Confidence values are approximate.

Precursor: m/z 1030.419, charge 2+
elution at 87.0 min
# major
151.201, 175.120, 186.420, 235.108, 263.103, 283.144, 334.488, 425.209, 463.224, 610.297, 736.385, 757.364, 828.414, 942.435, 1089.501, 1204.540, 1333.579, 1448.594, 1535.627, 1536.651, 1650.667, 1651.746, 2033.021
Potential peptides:
* FDFDSDEDFNAFFNSSR (99%)
Modifications: none; Elemental formula: C92H118N22O33; Explained intensity: 71%; Bond coverage: 13 of 16; Protein match: Exportin-5 (XPO5, Q9HAV4); Protein's organism: Homo sapiens; Order not shown by the fragments: F1-D2, N14-S16
Fragment matches: 175.120 (y(1) +R); 463.224 (y(4) +NSS); 610.297 (y(5) +F); 757.364 (y(6) +F); 828.414 (y(7) +A); 942.435 (y(8) +N); 1089.501 (y(9) +F); 1204.540 (y(10) +D); 1333.579 (y(11) +E); 1448.594 (y(12) +D); 1535.627 (y(13) +S); 1650.667 (y(14) +D); 263.103 (b(2) +FD); 235.108 (a(2))

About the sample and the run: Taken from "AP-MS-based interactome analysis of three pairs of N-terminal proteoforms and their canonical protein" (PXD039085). Sampled organism(s): Homo sapiens. The protease here was trypsin. Instrument: Q Exactive HF; fragmentation: HCD.